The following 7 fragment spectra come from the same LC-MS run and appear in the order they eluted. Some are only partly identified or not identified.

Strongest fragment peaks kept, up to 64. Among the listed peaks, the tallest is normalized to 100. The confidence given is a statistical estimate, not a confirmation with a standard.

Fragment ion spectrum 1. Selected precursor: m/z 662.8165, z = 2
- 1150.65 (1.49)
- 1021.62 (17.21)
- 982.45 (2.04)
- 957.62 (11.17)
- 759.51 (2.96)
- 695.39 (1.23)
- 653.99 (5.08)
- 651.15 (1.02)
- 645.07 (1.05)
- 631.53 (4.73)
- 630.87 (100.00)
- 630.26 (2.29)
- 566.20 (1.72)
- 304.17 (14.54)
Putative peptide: (+229.16)-LSAEEM(+15.99)DER, probability 0.99
Modified residues: a TMT 6/10/11-plex tag on the N-terminus and oxidation on M6; Formula: C50[13C]4H90N13[15N]O22S; Monoisotopic mass: 1323.6179 Da; Explained intensity: 28%; Protein's organism: Homo sapiens; Residues whose order the peaks leave open: S2-E4, M6-D7
Assigned peaks: 304.17: y2, 630.26: b4, 653.99: parent-18^2+, 695.39: y5, 759.51: b5, 982.45: y8, 1021.62: b7, 1150.65: b8

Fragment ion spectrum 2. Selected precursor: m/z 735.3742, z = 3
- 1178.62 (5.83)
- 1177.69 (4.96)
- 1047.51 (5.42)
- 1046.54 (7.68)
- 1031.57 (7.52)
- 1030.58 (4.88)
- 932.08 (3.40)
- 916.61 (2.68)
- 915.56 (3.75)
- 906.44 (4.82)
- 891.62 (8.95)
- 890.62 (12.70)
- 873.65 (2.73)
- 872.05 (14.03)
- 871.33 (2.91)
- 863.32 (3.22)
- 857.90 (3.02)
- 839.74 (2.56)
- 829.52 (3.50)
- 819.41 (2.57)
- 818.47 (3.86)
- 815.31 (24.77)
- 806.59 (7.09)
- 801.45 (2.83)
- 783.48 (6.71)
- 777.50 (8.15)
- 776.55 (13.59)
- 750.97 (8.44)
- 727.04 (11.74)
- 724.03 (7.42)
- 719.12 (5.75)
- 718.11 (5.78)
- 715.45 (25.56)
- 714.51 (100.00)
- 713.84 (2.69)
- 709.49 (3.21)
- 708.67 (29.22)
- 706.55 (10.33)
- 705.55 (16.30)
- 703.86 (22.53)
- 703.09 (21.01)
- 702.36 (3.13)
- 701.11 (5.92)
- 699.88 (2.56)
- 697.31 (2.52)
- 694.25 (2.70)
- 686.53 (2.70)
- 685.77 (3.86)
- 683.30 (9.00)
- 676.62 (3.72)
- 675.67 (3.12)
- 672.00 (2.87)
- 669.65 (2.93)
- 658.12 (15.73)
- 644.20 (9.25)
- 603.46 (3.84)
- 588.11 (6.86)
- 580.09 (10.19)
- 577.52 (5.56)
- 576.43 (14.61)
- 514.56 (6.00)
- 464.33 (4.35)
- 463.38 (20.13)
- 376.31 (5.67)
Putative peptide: (+229.16)-IMEQSPDM(+15.99)HNAEISK(+229.16), probability 0.85 / (+229.16)-IM(+15.99)EQSPDMHNAEISK(+229.16), probability 0.10
Same sequence; the site is what is uncertain.
Modified residues: a TMT 6/10/11-plex tag on the N-terminus, oxidation on M8 and a TMT 6/10/11-plex tag on K15; Formula: C87[13C]8H156N22[15N]2O31S2; Monoisotopic mass: 2203.1019 Da; Explained intensity: 47%; Residues whose order the peaks leave open: I1-E3, Q4-S5
Assigned peaks for the first candidate: 376.31: y1, 463.38: y2, 464.33: y2 iso1, 576.43: y3, 577.52: y3 iso1, 603.46: b3, 658.12: b9^2+, 705.55: y4, 714.51: b4-17 or b10^2+, 776.55: y5, 777.50: y5 iso1, 815.31: b12^2+, 818.47: b5, 819.41: b5 iso1, 890.62: y6, 891.62: y6 iso1, 915.56: b6, 916.61: b6 iso1, 1030.58: b7, 1177.69: b8

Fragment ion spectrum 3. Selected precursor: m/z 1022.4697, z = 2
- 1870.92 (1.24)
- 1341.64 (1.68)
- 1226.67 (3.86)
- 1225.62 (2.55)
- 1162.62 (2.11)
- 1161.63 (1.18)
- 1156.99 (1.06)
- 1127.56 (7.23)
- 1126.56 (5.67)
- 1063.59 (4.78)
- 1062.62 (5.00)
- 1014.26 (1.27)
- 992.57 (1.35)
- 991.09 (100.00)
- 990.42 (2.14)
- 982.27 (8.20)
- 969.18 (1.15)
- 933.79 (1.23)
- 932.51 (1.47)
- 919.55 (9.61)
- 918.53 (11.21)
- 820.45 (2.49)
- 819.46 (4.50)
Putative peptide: (+229.16)-GNM(+15.99)GVC(+57.02)FDVPTTESER, probability 0.60 / none of these, probability 0.40
Assigned peaks: 819.46: y7, 820.45: y7 iso1, 918.53: y8, 1126.56: b8, 1162.62: y10-18, 1225.62: b9

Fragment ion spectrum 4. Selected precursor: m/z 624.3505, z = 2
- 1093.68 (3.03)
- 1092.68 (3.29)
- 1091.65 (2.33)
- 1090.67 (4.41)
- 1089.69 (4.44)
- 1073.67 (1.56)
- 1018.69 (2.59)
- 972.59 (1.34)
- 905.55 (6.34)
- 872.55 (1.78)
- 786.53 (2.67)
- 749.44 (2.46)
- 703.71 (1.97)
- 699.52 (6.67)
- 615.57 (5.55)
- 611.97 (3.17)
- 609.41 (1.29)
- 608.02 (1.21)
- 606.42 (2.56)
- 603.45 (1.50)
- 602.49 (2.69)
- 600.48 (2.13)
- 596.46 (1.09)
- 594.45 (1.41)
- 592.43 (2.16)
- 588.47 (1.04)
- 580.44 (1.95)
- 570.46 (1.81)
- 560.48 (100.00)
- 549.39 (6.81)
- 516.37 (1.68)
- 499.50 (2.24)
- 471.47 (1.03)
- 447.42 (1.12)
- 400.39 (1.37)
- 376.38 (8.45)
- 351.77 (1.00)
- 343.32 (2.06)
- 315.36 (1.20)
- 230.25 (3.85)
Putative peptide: (+229.16)-LGVAESWTR, probability 0.99
Modified residues: a TMT 6/10/11-plex tag on the N-terminus; Formula: C53[13C]4H91N14[15N]O16; Monoisotopic mass: 1246.6873 Da; Explained intensity: 21%; Protein's organism: Homo sapiens; Residues whose order the peaks leave open: none
Assigned peaks: 315.36: a1, 343.32: b1, 400.39: b2, 471.47: a3, 499.50: b3, 549.39: y4, 570.46: b4, 615.57: parent-18^2+, 699.52: b5, 749.44: y6, 786.53: b6, 905.55: y8, 972.59: b7, 1073.67: b8

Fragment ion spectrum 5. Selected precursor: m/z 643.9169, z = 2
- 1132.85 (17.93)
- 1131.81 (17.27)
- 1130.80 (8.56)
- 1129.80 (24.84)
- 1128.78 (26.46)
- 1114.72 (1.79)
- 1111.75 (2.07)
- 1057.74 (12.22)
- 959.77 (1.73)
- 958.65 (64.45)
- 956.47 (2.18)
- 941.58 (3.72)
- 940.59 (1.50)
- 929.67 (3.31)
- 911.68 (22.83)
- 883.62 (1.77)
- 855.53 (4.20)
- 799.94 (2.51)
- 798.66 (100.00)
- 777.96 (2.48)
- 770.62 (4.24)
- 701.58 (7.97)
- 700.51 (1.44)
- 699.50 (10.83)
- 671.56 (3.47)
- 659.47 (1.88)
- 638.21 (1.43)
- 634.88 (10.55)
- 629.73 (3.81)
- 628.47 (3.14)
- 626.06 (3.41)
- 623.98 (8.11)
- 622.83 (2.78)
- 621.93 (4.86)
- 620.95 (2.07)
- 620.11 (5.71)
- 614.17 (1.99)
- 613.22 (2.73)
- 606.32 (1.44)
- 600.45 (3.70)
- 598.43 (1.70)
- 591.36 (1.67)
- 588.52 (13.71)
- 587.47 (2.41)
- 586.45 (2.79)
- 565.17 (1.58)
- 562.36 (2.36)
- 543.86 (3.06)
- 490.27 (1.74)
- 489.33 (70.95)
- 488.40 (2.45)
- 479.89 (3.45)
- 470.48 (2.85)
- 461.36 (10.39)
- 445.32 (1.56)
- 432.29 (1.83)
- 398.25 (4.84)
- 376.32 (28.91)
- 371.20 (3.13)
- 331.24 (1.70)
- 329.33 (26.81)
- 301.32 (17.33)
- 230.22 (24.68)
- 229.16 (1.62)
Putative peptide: (+229.16)-VC(+57.02)PLVIK(+229.16), probability 0.99
Modified residues: a TMT 6/10/11-plex tag on the N-terminus, carbamidomethylation on C2 and a TMT 6/10/11-plex tag on K7; Formula: C54[13C]8H109N11[15N]2O13S; Monoisotopic mass: 1285.8198 Da; Explained intensity: 64%; Protein's organism: Homo sapiens; Residues whose order the peaks leave open: V5-I6
Assigned peaks: 301.32: a1, 329.33: b1, 376.32: y1, 461.36: a2, 479.89: y6^2+, 489.33: b2, 490.27: b2 iso1, 586.45: b3, 588.52: y3, 634.88: parent-18^2+, 671.56: a4, 699.50: b4, 700.51: b4 iso1, 701.58: y4, 770.62: a5, 798.66: y5, 911.68: b6, 941.58: y6-17, 958.65: y6, 959.77: y6 iso1

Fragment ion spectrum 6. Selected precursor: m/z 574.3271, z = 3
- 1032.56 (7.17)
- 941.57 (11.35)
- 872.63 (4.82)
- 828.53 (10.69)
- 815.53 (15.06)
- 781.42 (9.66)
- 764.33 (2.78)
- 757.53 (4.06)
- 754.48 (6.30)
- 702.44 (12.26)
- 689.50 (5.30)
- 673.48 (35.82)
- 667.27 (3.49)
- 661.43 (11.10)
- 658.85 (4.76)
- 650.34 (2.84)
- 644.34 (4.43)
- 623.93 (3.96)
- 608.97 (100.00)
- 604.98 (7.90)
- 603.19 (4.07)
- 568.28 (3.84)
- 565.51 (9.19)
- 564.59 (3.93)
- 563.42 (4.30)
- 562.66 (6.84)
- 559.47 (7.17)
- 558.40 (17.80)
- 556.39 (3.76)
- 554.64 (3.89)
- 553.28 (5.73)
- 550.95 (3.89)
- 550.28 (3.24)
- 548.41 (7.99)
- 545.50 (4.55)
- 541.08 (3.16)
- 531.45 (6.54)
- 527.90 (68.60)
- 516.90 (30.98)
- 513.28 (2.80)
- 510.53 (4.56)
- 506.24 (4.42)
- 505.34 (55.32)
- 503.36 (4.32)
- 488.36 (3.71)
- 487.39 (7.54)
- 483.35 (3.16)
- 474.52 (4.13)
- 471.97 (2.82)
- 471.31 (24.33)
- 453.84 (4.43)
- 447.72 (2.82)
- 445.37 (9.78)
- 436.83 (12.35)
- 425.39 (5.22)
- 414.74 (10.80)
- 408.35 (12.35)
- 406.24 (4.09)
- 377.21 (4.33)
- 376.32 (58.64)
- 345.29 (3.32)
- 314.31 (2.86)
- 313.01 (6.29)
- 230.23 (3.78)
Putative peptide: (+229.16)-NTSAVLGC(+57.02)LAEK(+229.16), probability 0.99
Modified residues: a TMT 6/10/11-plex tag on the N-terminus, carbamidomethylation on C8 and a TMT 6/10/11-plex tag on K12; Formula: C68[13C]8H131N17[15N]2O23S; Monoisotopic mass: 1719.9595 Da; Explained intensity: 56%; Protein's organism: Homo sapiens; Residues whose order the peaks leave open: N1-T2, S3-V5, L9-A10
Assigned peaks: 345.29: y4^2+, 376.32: y1, 377.21: y1 iso1, 408.35: b6^2+, 436.83: b7^2+, 445.37: b2, 453.84: y6^2+, 487.39: y2-18, 505.34: y2, 506.24: y2 iso1, 516.90: b8^2+, 558.40: y3-18, 559.47: y3-18 iso1, 608.97: b10^2+, 673.48: b11^2+, 702.44: b5, 815.53: b6, 872.63: b7, 1032.56: b8

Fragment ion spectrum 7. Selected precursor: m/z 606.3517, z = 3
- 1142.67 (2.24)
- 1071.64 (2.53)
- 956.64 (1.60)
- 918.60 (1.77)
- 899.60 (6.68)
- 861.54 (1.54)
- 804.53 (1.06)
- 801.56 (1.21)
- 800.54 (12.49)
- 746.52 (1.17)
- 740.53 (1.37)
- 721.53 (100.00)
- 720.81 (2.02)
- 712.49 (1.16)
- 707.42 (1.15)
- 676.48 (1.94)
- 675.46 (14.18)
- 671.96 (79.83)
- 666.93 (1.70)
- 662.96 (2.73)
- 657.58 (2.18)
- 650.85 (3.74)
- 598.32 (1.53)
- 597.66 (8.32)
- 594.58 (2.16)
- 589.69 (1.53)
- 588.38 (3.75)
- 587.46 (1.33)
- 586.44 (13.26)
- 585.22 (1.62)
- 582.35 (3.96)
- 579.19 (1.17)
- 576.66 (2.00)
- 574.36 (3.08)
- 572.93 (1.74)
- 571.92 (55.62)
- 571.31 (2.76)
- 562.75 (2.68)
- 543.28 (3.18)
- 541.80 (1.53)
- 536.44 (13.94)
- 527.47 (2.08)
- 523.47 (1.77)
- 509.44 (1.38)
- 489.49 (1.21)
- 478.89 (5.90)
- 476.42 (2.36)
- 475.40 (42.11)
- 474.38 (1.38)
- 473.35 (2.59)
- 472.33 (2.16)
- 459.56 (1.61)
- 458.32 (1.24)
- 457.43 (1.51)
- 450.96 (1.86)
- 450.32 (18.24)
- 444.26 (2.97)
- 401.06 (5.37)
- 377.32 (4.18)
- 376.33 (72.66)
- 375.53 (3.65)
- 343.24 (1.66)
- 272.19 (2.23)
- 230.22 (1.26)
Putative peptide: (+229.16)-LSAAVEVGDAAEVK(+229.16), probability 0.99
Modified residues: a TMT 6/10/11-plex tag on the N-terminus and a TMT 6/10/11-plex tag on K14; Formula: C74[13C]8H139N17[15N]2O26; Monoisotopic mass: 1816.0348 Da; Explained intensity: 84%; Protein's organism: Homo sapiens; Residues whose order the peaks leave open: L1-E6, A11-E12
Assigned peaks: 376.33: y1, 377.32: y1 iso1, 450.32: b7^2+, 473.35: a3, 475.40: y2, 476.42: y2 iso1, 478.89: b8^2+, 527.47: b9-18^2+, 536.44: b9^2+, 571.92: b10^2+, 586.44: y3-18, 587.46: y3-18 iso1, 662.96: b12-18^2+, 671.96: b12^2+, 675.46: y4, 676.48: y4 iso1, 721.53: b13^2+, 800.54: b6, 801.56: b6 iso1, 899.60: b7, 918.60: y7, 956.64: b8, 1071.64: b9, 1142.67: b10

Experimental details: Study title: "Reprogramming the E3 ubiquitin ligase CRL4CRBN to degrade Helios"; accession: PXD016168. Source organism: Homo sapiens. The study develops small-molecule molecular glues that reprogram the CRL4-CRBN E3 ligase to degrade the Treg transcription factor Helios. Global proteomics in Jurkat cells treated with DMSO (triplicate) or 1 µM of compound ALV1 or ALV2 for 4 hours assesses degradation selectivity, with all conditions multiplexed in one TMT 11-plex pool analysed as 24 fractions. Sample conditions: run type: fraction series; strain: Jurkat; material: cells; health: T-cell acute lymphoblastic leukemia cell line; time: 4 hours; tmt channels: vehicle (DMSO) x3, ALV1 1 µM, ALV2 1 µM; fraction: 21. Digest: trypsin. For these measurements the instrument was Orbitrap Fusion Lumos and fragmentation was done by CID. Low-resolution MS/MS; allow 0.5 m/z on fragment masses.